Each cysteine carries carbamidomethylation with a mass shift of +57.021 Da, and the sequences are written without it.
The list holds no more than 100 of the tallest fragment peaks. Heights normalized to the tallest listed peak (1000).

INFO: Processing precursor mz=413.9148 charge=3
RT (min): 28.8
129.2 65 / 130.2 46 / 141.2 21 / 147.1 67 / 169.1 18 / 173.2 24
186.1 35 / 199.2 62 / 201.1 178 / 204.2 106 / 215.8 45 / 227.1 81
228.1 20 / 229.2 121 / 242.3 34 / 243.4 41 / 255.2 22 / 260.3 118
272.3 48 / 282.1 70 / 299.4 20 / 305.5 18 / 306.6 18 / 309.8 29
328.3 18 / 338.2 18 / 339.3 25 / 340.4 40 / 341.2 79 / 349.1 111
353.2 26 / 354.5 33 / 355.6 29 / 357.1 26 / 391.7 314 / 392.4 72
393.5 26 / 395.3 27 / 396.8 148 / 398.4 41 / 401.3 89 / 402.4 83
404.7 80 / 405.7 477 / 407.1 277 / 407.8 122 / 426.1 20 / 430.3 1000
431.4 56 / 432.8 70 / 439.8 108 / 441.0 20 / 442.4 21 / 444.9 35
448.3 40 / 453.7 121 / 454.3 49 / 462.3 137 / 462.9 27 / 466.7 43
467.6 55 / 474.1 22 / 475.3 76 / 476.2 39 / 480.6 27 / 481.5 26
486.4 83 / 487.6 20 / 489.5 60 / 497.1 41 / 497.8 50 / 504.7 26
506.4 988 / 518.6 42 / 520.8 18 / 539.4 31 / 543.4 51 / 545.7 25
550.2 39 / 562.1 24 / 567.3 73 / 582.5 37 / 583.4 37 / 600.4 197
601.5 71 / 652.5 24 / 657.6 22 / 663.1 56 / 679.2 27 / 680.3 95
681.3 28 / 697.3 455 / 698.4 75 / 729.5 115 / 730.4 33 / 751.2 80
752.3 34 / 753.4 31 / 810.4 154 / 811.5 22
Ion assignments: 430.3: y4 | 405.7: b8++ | 697.3: b7 | 810.4: b8 | 396.8: b8-H2O++ | 462.3: b9++ or y9-H2O++ | 229.2: y2-NH3 | 349.1: b7++ | 698.4: b7 13C | 147.1: y1 | 431.4: y4 13C | 543.4: y5 | 186.1: b2 | 811.5: b8 13C
Candidate peptides:
1. GQLAPTEIIAVK (prob. 0.99)
Theoretical neutral mass: 1238.7234 Da; Precursor error: -0.7 ppm; Backbone bonds with an ion: 4 of 11; Observed mass: 1238.723 Da; Order not shown by the fragments: G1-Q2, L3-E7, I9-V11

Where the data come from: Sample: Arabidopsis thaliana. Experimental condition: material: recombinant phototropin2 protein. The peptides result from digestion with trypsin. Fragmentation by CID; spectra measured on LTQ Orbitrap. Fragment m/z values are accurate only to about 0.5.